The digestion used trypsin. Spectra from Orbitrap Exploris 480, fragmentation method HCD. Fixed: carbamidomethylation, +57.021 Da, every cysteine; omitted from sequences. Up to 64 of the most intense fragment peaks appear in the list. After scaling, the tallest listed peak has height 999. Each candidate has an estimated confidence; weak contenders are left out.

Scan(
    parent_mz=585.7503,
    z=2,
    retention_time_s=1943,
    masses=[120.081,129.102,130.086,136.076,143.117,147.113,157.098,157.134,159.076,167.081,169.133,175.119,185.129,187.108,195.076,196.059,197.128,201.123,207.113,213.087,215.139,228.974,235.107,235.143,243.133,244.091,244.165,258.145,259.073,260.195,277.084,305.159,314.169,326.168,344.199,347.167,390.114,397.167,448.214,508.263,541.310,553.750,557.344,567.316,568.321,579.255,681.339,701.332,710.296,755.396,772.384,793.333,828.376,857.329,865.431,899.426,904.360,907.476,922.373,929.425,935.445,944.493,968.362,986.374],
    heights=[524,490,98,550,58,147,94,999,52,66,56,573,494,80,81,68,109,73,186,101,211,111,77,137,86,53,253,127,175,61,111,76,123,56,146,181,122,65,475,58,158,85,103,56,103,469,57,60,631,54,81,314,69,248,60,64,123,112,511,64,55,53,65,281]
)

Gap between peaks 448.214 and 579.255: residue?
The spacing of 131.041 matches methionine (M), whose residue mass is 131.040.

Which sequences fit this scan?
ALEM[Oxidation]MMTGDR [98%]

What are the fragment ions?
175.119  y1
347.167  y3
448.214  y4
579.255  y5
710.296  y6
857.329  y7
986.374  y8
185.129  b2
314.169  b3
793.333  y7-CH4SO
922.373  y8-CH4SO
968.362  y8-H2O
157.134  a2
553.750  precursor-CH4SO++

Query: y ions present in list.
y1, y3, y4, y5, y6, y7 and y8.

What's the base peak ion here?
The identity of the m/z 157.134 peak is a2: the first 2 residues (AL), charge 1+, minus CO.

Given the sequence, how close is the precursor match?
Compared with the calculated m/z (585.7512), the error amounts to -1.6 ppm.

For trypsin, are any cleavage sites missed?
Zero.